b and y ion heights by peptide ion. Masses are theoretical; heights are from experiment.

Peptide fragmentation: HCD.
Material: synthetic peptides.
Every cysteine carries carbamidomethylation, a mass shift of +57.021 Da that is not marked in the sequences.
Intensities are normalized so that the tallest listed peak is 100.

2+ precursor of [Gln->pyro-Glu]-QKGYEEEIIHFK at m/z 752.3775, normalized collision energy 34
```
147.113(27) y1
240.134(69) b2
294.181(67) y2
297.156(37) b3
431.240(100) y3
460.219(26) b4
544.324(34) y4
589.262(12) b5
604.303(5) y9++
605.791(8) b10++
657.408(17) y5
679.325(3) b11++
718.304(7) b6
786.451(22) y6
847.347(13) b7
915.493(32) y7
960.431(18) b8
1044.536(35) y8
1073.515(16) b9
1207.599(6) y9
1210.574(15) b10
1264.621(20) y10
```

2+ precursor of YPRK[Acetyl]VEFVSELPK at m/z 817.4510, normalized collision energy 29
```
147.113(9) y1
244.166(100) y2
357.250(13) y3
481.758(3) b7++
531.293(4) b8++
573.324(4) y5
574.809(3) b9++
639.330(9) b10++
687.393(4) y11++
695.872(5) b11++
815.441(4) b6
962.509(7) b7
1061.578(13) b8
1277.652(47) b10
1390.737(79) b11
```

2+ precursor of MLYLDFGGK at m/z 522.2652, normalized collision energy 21
```
245.132(44) b2
400.203(5) y7++
408.195(8) b3
456.745(2) y8++
521.279(1) b4
523.251(10) y5
636.335(19) y6
799.398(100) y7
912.483(16) y8
```

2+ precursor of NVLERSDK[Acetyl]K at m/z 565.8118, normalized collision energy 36
```
147.113(18) y1
214.119(35) b2
317.218(65) y2
327.203(5) b3
459.256(17) y7++
508.790(13) y8++
519.277(3) y4
612.346(3) b5
675.378(10) y5
804.421(30) y6
814.405(70) b7
917.505(100) y7
984.511(10) b8
1016.573(5) y8
```

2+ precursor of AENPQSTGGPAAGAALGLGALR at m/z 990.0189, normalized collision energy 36
```
175.119(17) y1
201.087(15) b2
288.203(4) y2
315.130(18) b3
359.240(4) y3
412.183(5) b4
416.262(16) y4
529.346(6) y5
540.241(1) b5
569.341(6) y13++
586.367(28) y6
627.273(3) b6
699.451(16) y7
728.321(2) b7
770.488(20) y8
832.958(10) y19++
841.525(13) y9
842.364(2) b9
898.547(66) y10
969.584(36) y11
1040.621(9) y12
1137.674(75) y13
1194.695(48) y14
1251.717(100) y15
1352.765(51) y16
1439.797(66) y17
1567.855(7) y18
1664.908(7) y19
```

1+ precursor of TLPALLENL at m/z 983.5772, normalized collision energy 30
```
215.139(31) b2
246.145(16) y2
312.192(20) b3
383.229(50) b4
496.313(84) b5
609.397(20) b6
769.445(100) y7
```

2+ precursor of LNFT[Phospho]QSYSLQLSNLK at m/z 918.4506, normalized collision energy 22
```
147.113(10) y1
228.134(21) b2
260.197(11) y2
374.240(20) y3
375.203(17) b3
461.272(57) y4
574.356(39) y5
684.275(34) b5
702.414(66) y6
771.307(25) b6
804.887(30) y13++
815.499(30) y7
902.531(62) y8
934.371(18) b7
1065.594(68) y9
1134.487(11) b9
1152.626(100) y10
1262.545(21) b10
1280.684(29) y11
1462.661(13) b12
```

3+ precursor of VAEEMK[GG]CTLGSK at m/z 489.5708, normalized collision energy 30
```
147.113(20) y1
171.113(58) b2
234.145(20) y2
291.166(76) y3
300.155(7) b3
333.168(3) y6++
401.692(1) b6++
404.250(29) y4
429.198(8) b4
454.237(24) y7++
505.298(38) y5
519.757(39) y8++
532.231(2) b8++
560.238(4) b5
584.278(16) y9++
648.800(19) y10++
665.329(100) y6
684.318(60) y11++
802.376(2) b6
907.467(41) y7
1038.507(22) y8
1167.550(15) y9
```

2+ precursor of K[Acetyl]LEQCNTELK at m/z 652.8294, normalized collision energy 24
```
147.113(11) y1
260.197(14) y2
284.197(49) b2
389.239(5) y3
413.239(21) b3
490.287(5) y4
511.235(2) y8++
541.298(6) b4
567.777(1) y9++
604.330(8) y5
701.329(3) b5
764.361(22) y6
815.372(2) b6
892.419(29) y7
916.419(2) b7
1021.462(100) y8
1045.462(7) b8
1134.546(16) y9
1158.546(5) b9
```

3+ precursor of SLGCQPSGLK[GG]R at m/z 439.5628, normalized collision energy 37
```
175.119(41) y1
201.123(21) b2
258.145(7) b3
386.227(6) y6++
417.257(17) y2
418.175(3) b4
530.341(12) y3
587.362(44) y4
674.394(43) y5
771.447(100) y6
899.506(5) y7
```

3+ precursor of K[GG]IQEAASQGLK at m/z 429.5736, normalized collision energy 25
```
147.113(6) y1
242.648(7) b3++
260.197(2) y2
266.658(5) y5++
302.177(5) y6++
307.169(10) b4++
317.218(14) y3
337.695(3) y7++
342.687(7) b5++
356.229(20) b2
445.277(9) y4
466.246(4) y9++
484.288(23) b3
532.309(73) y5
603.346(100) y6
613.330(55) b4
674.383(34) y7
684.367(21) b5
755.405(5) b6
803.426(32) y8
931.484(2) y9
```

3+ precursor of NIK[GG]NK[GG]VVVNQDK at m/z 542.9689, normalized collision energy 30
```
147.113(6) y1
228.134(20) b2
262.140(7) y2
351.693(2) y6++
390.198(7) y3
413.730(5) b5++
470.272(12) b3
504.241(36) y4
512.799(3) b7++
522.296(7) y8++
579.317(6) y9++
584.315(5) b4
603.310(62) y5
683.383(2) b10++
700.386(48) y10++
702.378(100) y6
801.446(26) y7
826.453(4) b5
925.521(2) b6
1043.584(1) y8
1157.627(1) y9
```

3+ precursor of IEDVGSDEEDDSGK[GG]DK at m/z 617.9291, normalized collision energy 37
```
147.113(12) y1
243.134(60) b2
262.140(35) y2
324.669(3) y5++
358.161(90) b3
457.229(9) b4
504.278(35) y3
514.251(5) b5
561.299(69) y4
601.283(4) b6
648.331(100) y5
669.768(3) y11++
716.310(9) b7
763.358(67) y6
845.352(5) b8
878.385(82) y7
1007.428(43) y8
1136.470(20) y9
1251.497(17) y10
1338.529(10) y11
1395.551(22) y12
```

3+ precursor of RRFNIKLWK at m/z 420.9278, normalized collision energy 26
```
147.113(31) y1
333.192(12) y2
408.254(35) b6++
464.796(42) b7++
557.835(100) b8++
```